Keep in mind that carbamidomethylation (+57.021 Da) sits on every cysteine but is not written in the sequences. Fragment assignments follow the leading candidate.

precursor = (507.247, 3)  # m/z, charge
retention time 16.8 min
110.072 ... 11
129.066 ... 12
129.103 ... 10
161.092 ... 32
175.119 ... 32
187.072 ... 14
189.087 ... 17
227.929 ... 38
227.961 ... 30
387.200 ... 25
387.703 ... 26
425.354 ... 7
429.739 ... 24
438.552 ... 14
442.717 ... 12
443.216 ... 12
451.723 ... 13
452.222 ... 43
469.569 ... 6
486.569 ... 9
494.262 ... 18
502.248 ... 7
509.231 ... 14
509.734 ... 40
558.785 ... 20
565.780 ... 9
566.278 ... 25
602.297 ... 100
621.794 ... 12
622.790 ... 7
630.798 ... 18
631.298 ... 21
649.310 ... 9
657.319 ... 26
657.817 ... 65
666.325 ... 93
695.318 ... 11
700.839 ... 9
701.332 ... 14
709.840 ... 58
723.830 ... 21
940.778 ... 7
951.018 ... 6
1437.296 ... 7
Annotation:
y1 175.119
y3 502.248
y6 2+ 429.739
y7 2+ 494.262
y8 2+ 558.785
y9 2+ 602.297
y10 2+ 666.325
y11 2+ 709.840
b2 189.087
b9 2+ 509.734
y10-H2O 2+ 657.319
y10-NH3 2+ 657.817
y11-H2O 2+ 700.839
y11-NH3 2+ 701.332
a2 161.092
int(ETR) 387.200
Imm-H 110.072
Sequences that fit:
1) TSQSEETRVW(+3.99)HR [0.85]
Calculated mass: 1518.7175 Da | Backbone bonds with an ion: 8 of 11 | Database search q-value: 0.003 | Precursor neutral mass: 1518.719 Da

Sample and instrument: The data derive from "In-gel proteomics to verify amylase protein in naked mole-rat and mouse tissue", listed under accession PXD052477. Organisms in this study: Mus musculus and Heterocephalus glaber. Sample details: extract: in-gel tryptic digest. Digestion enzyme: trypsin. The mass spectrometer used was Orbitrap Exploris 480, with HCD as the fragmentation method.